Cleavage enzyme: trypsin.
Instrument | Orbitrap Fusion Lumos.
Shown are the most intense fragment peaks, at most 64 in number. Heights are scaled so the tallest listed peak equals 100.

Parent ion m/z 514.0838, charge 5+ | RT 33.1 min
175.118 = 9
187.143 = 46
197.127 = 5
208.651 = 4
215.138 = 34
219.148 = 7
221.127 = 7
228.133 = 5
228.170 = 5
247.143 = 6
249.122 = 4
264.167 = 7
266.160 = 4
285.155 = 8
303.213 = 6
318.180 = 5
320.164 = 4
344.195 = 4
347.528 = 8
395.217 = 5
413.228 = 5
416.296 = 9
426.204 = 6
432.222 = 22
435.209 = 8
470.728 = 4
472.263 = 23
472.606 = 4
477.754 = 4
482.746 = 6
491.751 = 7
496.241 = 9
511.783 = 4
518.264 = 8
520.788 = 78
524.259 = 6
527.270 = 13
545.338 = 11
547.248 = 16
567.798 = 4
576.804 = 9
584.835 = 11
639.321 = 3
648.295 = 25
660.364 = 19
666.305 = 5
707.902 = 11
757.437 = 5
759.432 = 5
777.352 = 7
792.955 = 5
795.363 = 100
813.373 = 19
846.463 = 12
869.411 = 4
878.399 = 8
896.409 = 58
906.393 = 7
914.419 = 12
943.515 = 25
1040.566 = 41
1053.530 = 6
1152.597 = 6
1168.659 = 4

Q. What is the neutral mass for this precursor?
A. Multiplying (m/z − 1.00728) by 5 gives a neutral mass of 2565.383 Da.

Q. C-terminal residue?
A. Arginine, i.e. R.

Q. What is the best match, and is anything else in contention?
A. HKFPEETLAVFVKPPSVDELKR 99%

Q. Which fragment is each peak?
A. 175.12 y1, 187.14 internal TL-28, 197.13 internal TL-18, 208.65 y3^2, 215.14 internal TL, 219.15 internal VF-28, 228.17 internal VK, 247.14 internal VF, 264.17 y4-18^2, 266.16 b2, 303.21 y2, 318.18 internal AVF, 320.16 b5^2, 347.53 y9^3, 395.22 b3-18, 413.23 b3, 416.30 y3, 426.20 b7-18^2, 435.21 b7^2, 472.26 y8^2, 482.75 b8-18^2, 491.75 b8^2, 496.24 internal PPSVD, 511.78 y9-18^2, 518.26 b9-18^2, 520.79 y9^2, 527.27 b9^2, 545.34 y4, 567.80 b10-18^2, 576.80 b10^2, 584.84 y10^2, 639.32 b5, 660.36 y5, 707.90 y12^2, 757.44 y13^2, 759.43 y6, 792.96 y14^2, 846.46 y7, 869.41 b7, 943.52 y8, 1040.57 y9, 1053.53 b9, 1152.60 b10, 1168.66 y10

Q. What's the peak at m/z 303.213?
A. m/z 303.213 = y2; the last 2 residues (KR), charge 1+.

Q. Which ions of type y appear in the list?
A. y1, y2, y3, y4, y5, y6, y7, y8, y9, y10, y12, y13 and y14.